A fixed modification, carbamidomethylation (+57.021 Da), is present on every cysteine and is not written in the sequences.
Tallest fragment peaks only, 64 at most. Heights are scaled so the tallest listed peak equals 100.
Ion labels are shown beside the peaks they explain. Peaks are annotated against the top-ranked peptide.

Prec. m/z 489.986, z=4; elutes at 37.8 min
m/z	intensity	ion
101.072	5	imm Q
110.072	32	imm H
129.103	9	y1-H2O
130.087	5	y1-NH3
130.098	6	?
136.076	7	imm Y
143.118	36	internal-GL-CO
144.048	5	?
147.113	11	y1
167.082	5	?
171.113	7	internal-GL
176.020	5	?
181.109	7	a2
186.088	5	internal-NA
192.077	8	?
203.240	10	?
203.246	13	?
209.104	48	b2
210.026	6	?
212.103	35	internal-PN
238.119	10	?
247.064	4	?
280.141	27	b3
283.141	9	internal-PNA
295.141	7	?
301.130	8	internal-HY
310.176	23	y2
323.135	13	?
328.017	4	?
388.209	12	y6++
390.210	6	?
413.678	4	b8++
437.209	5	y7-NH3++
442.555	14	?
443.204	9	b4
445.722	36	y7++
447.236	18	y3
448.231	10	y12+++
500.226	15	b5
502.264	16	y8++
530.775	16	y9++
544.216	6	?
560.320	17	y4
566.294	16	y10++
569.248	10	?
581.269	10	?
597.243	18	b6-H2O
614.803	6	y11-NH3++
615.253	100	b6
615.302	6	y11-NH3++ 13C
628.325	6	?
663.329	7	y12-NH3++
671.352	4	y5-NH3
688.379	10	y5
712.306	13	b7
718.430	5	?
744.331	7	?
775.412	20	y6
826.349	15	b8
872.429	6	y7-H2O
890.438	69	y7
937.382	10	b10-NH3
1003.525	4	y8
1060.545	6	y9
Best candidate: AHAYGDPNAGLN[Deamidated]SQLHYK
Probability correct: 0.99
Mods: deamidation on N12 | Formula: C86H125N25O28 | Matched intensity: 82% | Bond coverage: 16 of 17 | Protein's organism: Homo sapiens | Order not fixed by the main ion series: A1-H2

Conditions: Organism(s): Homo sapiens. Sample details: strain: U2OS; material: cells; method: Q Exactive HF; fraction: F1. Digestion enzyme: trypsin. The peptide ions were fragmented by HCD.